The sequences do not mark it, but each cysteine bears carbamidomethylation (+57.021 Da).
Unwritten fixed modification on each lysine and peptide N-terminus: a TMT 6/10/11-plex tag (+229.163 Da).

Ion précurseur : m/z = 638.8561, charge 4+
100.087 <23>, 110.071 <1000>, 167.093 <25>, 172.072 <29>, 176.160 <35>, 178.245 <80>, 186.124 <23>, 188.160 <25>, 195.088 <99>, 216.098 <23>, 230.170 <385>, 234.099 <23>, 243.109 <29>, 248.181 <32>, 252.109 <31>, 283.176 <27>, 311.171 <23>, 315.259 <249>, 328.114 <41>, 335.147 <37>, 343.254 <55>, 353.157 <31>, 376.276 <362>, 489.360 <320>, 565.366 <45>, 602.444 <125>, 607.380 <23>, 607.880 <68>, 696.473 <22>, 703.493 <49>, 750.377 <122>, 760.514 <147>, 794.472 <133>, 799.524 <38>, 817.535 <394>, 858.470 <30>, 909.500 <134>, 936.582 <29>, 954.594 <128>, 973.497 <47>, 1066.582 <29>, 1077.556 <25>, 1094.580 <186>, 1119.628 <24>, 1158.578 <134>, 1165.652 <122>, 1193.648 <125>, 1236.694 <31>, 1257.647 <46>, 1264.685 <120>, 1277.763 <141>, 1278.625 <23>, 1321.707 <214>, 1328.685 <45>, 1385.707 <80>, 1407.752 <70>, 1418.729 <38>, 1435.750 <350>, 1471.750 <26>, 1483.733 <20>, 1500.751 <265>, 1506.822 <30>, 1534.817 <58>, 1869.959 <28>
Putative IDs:
1. IM(ox)RPDDANVAGNVHGGTILK - firm
Mods: oxidation on M2; Formula: C104[13C]8H188N30[15N]2O33S; Theoretical neutral mass: 2551.3946 Da; Share of listed intensity explained: 82%; Backbone bonds with an ion: 15 of 19; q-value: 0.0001; From protein: Cytosolic acyl coenzyme A thioester hydrolase (ACOT7, O00154); Neutral mass: 2551.395 Da; Order not shown by the fragments: M2-D5, A7-N8
Explained peaks: Imm-H at 110.071, internal HG-28 at 167.093, internal GN at 172.072, internal HG at 195.088, internal GGT at 216.098, intact tag at 230.170, internal AGN at 243.109, internal HGG at 252.109, a1 at 315.259, internal PDD at 328.114, b1 at 343.254, internal HGGT at 353.157, y1 at 376.276, y2 at 489.360, y3 at 602.444, y4 at 703.493, b12^2 at 750.377, y5 at 760.514, b5-64 at 794.472, y6-18 at 799.524, y6 at 817.535, b5 at 858.470, b6-64 at 909.500, y7-18 at 936.582, y7 at 954.594, b6 at 973.497, b8-64 at 1094.580, b8 at 1158.578, b9-64 at 1193.648, b9 at 1257.647, b10-64 at 1264.685, y11-18 at 1277.763, b11-64 at 1321.707, b10 at 1328.685, b11 at 1385.707, b12-64 at 1435.750, b13-64 at 1534.817

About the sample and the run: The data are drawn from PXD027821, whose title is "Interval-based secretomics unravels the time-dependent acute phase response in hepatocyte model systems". Source organism: Homo sapiens. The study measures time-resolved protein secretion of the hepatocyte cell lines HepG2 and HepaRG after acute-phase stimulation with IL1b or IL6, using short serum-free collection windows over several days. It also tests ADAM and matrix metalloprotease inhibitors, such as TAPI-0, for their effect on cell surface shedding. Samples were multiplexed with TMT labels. Secretomes dried, processed by SP3, digested with trypsin/LysC, TMT-labelled, pooled, high-pH reversed-phase fractionated into 8 fractions; nanoLC C18 50 cm, DDA on Q Exactive Plus or Orbitrap Fusion Lumos. Recorded for this sample: material: secretome (cell culture supernatant). Digestion protease: trypsin.